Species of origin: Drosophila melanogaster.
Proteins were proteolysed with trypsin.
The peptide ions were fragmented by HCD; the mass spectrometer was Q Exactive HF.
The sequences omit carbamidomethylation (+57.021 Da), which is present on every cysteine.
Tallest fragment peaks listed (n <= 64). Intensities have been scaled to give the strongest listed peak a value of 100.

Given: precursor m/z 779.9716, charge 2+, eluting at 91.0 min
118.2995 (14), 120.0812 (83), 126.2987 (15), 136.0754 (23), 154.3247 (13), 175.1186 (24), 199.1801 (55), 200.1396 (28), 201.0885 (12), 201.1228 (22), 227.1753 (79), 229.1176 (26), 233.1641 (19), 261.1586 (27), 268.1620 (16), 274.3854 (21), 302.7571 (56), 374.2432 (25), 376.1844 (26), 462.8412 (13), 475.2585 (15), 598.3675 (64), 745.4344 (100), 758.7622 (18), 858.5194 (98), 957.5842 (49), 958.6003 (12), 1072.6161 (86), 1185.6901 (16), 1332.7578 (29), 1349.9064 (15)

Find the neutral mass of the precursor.
That works out to 1557.929 Da: (m/z − 1.00728) × 2.

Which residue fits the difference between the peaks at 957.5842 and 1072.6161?
Delta = 115.0319; match: aspartate (D) (residue mass 115.0269).

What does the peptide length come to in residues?
The peptide is 13 residues long.

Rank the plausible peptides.
ILFLDVLFPLNVR (confidence 99%)

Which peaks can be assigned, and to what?
175.1186 y1
598.3675 y5
745.4344 y6
858.5194 y7
957.5842 y8
1072.6161 y9
1185.6901 y10
1332.7578 y11
227.1753 b2
374.2432 b3
199.1801 a2
201.1228 LD-28 internal
229.1176 LD internal
233.1641 LF-28 internal
261.1586 LF internal
376.1844 FLD internal
120.0812 immonium F

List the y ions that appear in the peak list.
y1, y5, y6, y7, y8, y9, y10 and y11.

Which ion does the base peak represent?
The m/z 745.4344 peak is y6, meaning the last 6 residues (FPLNVR), charge 1+.

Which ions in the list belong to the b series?
b2 and b3.

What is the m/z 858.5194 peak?
Assignment for m/z 858.5194: y7, i.e. the last 7 residues (LFPLNVR), charge 1+.